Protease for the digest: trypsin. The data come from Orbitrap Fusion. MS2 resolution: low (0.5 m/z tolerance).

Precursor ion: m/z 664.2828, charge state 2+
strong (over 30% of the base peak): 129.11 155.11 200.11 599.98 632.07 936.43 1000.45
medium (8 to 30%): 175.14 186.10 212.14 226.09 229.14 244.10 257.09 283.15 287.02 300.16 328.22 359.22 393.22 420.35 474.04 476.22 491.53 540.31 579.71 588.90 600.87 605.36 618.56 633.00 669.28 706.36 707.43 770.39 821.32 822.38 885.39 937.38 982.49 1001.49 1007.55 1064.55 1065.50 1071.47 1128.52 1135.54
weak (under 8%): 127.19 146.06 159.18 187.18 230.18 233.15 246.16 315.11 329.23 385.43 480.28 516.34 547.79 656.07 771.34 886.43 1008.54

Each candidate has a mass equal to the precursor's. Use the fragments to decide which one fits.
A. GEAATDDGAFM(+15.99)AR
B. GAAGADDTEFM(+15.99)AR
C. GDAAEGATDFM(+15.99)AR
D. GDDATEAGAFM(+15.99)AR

Candidate B: GAAGADDTEFM(+15.99)AR. The number of matched b and y ions is 6 for A, 16 for B, 6 for C and 6 for D.

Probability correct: 0.99
Assignments: b2 at 129.11; y1 at 175.14; b3 at 200.11; a4 or y2-NH3 at 229.14; y2 at 246.16; b4 at 257.09; a5 at 300.16; b5 at 328.22; y3 at 393.22; y4 at 540.31; y11++ at 599.98; y5 at 669.28; y6 at 770.39; y7 at 885.39; y7 iso1 at 886.43; y8 at 1000.45; y8 iso1 at 1001.49; y9 at 1071.47; y10 at 1128.52; b12-H2O at 1135.54